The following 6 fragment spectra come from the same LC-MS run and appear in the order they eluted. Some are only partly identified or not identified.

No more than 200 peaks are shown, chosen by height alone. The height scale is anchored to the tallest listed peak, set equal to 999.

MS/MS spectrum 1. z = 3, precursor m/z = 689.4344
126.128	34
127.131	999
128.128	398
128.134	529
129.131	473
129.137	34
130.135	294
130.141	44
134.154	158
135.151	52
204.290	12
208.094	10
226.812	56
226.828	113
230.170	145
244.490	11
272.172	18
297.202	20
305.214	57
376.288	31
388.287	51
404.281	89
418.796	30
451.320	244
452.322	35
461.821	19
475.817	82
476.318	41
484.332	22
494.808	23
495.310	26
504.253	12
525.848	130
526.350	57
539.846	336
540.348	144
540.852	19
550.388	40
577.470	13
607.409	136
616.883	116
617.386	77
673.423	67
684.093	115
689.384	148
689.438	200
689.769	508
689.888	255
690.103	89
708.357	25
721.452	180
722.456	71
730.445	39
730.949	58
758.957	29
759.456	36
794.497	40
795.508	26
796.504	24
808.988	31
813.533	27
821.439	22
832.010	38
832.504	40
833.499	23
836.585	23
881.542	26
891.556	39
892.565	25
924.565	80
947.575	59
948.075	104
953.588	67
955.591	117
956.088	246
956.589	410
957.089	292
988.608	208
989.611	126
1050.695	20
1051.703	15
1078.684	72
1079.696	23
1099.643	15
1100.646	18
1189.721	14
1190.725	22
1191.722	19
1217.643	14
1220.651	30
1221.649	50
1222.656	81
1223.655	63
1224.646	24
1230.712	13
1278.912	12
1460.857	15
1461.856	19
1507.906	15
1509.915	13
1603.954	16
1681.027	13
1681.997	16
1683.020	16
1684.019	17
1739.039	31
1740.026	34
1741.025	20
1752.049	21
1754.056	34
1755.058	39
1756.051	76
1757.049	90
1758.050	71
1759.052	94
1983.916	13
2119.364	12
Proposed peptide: (+304.21)-VK(+304.21)NQPGINGVK(+304.21), probability 99%
Calculated mass: 2065.2829 Da
Intensity explained: 57%
Annotation:
mz,ion
451.320,y1+
550.388,y2+
607.409,y3+
721.452,y4+
891.556,y6+
988.608,y7+
494.808,y7++
1230.712,y9+
832.010,y10++
404.281,b1+
836.585,b2+
418.796,b2++
475.817,b3++
1078.684,b4+
539.846,b4++
616.883,b6++
673.423,b7++
730.445,b8++
758.957,b9++
1099.643,y8-NH3+
376.288,a1+
1050.695,a4+
689.438,precursor+++
305.214,intact tag
126.128,reporter ion
127.131,reporter ion
128.128,reporter ion
128.134,reporter ion
129.131,reporter ion
129.137,reporter ion
130.135,reporter ion
130.141,reporter ion
134.154,reporter ion
135.151,reporter ion
452.322,y1+ M+1
476.318,b3++ M+1
495.310,y7++ M+1
540.348,b4++ M+1
540.852,b4++ M+2
617.386,b6++ M+1
722.456,y4+ M+1
730.949,b8++ M+1
759.456,b9++ M+1
832.504,y10++ M+1
892.565,y6+ M+1
989.611,y7+ M+1
1051.703,a4+ M+1
1079.696,b4+ M+1
1100.646,y8-NH3+ M+1

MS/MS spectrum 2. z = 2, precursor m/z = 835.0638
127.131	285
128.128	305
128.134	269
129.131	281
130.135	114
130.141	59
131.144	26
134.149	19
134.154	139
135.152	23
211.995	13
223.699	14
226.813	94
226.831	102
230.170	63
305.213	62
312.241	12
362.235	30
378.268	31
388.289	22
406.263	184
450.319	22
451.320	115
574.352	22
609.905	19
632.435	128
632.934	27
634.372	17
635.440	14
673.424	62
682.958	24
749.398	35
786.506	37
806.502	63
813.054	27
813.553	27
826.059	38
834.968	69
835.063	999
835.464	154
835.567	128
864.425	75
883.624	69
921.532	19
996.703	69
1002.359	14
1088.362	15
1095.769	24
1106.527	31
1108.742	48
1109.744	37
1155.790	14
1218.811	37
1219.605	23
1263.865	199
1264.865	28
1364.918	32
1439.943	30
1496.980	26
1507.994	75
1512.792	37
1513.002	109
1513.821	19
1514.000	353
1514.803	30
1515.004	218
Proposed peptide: (+304.21)-TPAVIK(+304.21)K(+304.21), probability 95%
Calculated mass: 1668.1120 Da
Intensity explained: 66%
Annotation:
mz,ion
451.320,y1+
883.624,y2+
996.703,y3+
1095.769,y4+
1263.865,y6+
632.435,y6++
406.263,b1+
574.352,b3+
673.424,b4+
786.506,b5+
1218.811,b6+
609.905,b6++
378.268,a1+
826.059,precursor-H2O++
835.063,precursor++
813.553,int(PAVIK(+304.21))
305.213,intact tag
127.131,reporter ion
128.128,reporter ion
128.134,reporter ion
129.131,reporter ion
130.135,reporter ion
130.141,reporter ion
131.144,reporter ion
134.149,reporter ion
134.154,reporter ion
135.152,reporter ion
632.934,y6++ M+1
835.567,precursor++ M+1
1264.865,y6+ M+1

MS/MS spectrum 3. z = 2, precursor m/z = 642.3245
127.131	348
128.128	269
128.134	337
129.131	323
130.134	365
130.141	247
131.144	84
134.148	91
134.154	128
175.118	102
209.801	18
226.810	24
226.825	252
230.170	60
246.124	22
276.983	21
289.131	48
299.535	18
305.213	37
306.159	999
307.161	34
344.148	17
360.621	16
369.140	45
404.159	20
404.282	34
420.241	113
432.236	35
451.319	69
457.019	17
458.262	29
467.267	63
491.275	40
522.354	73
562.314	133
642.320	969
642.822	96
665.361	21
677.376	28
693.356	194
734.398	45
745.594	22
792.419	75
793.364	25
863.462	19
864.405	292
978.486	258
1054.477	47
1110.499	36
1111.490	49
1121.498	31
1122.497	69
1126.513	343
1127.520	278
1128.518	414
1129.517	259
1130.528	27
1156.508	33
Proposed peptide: (+304.21)-DAAMVADMR, probability 99%
Calculated mass: 1282.6334 Da
Intensity explained: 69%
Annotation:
mz,ion
175.118,y1+
306.159,y2+
793.364,y7+
864.405,y8+
420.241,b1+
491.275,b2+
562.314,b3+
693.356,b4+
792.419,b5+
863.462,b6+
978.486,b7+
289.131,y2-NH3+
404.159,y3-NH3+
665.361,a4+
642.320,precursor++
305.213,intact tag
127.131,reporter ion
128.128,reporter ion
128.134,reporter ion
129.131,reporter ion
130.134,reporter ion
130.141,reporter ion
131.144,reporter ion
134.148,reporter ion
134.154,reporter ion
307.161,y2+ M+1
642.822,precursor++ M+1

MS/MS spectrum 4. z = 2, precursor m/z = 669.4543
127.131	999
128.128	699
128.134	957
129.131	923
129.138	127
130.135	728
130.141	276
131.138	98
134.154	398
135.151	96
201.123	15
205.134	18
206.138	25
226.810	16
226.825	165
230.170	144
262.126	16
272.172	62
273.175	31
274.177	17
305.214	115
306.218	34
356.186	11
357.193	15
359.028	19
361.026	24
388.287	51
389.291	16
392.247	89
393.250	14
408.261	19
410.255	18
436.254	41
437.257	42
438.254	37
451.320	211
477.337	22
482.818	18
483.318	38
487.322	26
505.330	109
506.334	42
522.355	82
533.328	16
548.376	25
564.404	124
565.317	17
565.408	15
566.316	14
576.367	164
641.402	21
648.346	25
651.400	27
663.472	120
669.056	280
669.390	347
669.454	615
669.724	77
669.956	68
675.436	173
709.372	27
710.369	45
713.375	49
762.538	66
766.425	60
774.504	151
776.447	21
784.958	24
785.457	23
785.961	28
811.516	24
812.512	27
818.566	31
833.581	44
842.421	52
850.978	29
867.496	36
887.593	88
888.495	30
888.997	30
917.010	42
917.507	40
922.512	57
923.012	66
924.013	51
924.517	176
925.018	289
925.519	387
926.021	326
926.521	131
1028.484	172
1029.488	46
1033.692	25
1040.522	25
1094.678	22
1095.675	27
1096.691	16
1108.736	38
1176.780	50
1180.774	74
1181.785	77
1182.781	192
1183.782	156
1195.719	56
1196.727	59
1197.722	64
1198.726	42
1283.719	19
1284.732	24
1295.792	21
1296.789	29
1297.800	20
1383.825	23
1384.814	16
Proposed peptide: (+304.21)-SLAVVIK(+304.21), probability 50% or (+304.21)-SLAVVLK(+304.21), probability 50%
The I/L forms fit the peaks equally well.
Annotation for the first candidate:
mz,ion
451.320,y1+
564.404,y2+
663.472,y3+
762.538,y4+
833.581,y5+
392.247,b1+
505.330,b2+
576.367,b3+
675.436,b4+
774.504,b5+
887.593,b6+
487.322,b2-H2O+
477.337,a2+
548.376,a3+
669.454,precursor++
305.214,intact tag
127.131,reporter ion
128.128,reporter ion
128.134,reporter ion
129.131,reporter ion
129.138,reporter ion
130.135,reporter ion
130.141,reporter ion
131.138,reporter ion
134.154,reporter ion
135.151,reporter ion
306.218,intact tag M+1
393.250,b1+ M+1
506.334,b2+ M+1
565.408,y2+ M+1
669.956,precursor++ M+1

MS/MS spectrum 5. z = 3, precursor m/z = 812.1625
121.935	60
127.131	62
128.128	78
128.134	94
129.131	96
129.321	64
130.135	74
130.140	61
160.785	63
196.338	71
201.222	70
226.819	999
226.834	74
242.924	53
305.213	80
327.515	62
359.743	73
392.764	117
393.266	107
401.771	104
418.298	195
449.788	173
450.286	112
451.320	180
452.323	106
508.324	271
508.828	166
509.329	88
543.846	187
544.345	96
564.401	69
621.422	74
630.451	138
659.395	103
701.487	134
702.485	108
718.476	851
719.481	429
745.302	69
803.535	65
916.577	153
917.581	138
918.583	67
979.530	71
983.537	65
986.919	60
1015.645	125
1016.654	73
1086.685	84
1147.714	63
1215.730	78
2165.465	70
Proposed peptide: (+304.21)-IVLATNVAETSLTVPGIK(+304.21), probability 99%
Calculated mass: 2433.4704 Da
Intensity explained: 51%
Annotation:
mz,ion
451.320,y1+
564.401,y2+
621.422,y3+
718.476,y4+
359.743,y4++
418.298,b1+
630.451,b3+
701.487,b4+
916.577,b6+
1015.645,b7+
1086.685,b8+
1215.730,b9+
305.213,intact tag
127.131,reporter ion
128.128,reporter ion
128.134,reporter ion
129.131,reporter ion
130.135,reporter ion
130.140,reporter ion
452.323,y1+ M+1
702.485,b4+ M+1
719.481,y4+ M+1
917.581,b6+ M+1
918.583,b6+ M+2
1016.654,b7+ M+1

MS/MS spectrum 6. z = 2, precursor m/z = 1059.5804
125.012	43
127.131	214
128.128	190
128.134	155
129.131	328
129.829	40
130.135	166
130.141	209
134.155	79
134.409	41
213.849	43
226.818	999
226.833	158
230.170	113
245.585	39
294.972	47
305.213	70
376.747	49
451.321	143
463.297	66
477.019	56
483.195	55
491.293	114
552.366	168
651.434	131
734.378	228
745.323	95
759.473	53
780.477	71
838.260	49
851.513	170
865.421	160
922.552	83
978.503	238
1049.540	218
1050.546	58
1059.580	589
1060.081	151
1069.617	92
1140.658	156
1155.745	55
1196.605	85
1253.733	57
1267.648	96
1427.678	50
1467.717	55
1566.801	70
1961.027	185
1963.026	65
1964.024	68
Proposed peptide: (+304.21)-WQDMLAFAAEVTK(+304.21), probability 99%
Calculated mass: 2117.1476 Da
Intensity explained: 67%
Annotation:
mz,ion
451.321,y1+
552.366,y2+
651.434,y3+
780.477,y4+
851.513,y5+
922.552,y6+
1069.617,y7+
1140.658,y8+
1253.733,y9+
491.293,b1+
734.378,b3+
865.421,b4+
978.503,b5+
1049.540,b6+
1196.605,b7+
1267.648,b8+
1467.717,b10+
1566.801,b11+
463.297,a1+
1059.580,precursor++
305.213,intact tag
127.131,reporter ion
128.128,reporter ion
128.134,reporter ion
129.131,reporter ion
130.135,reporter ion
130.141,reporter ion
134.155,reporter ion
1050.546,b6+ M+1
1060.081,precursor++ M+1

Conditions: Protease for the digest: trypsin. The mass spectrometer used for acquisition was Orbitrap Fusion Lumos.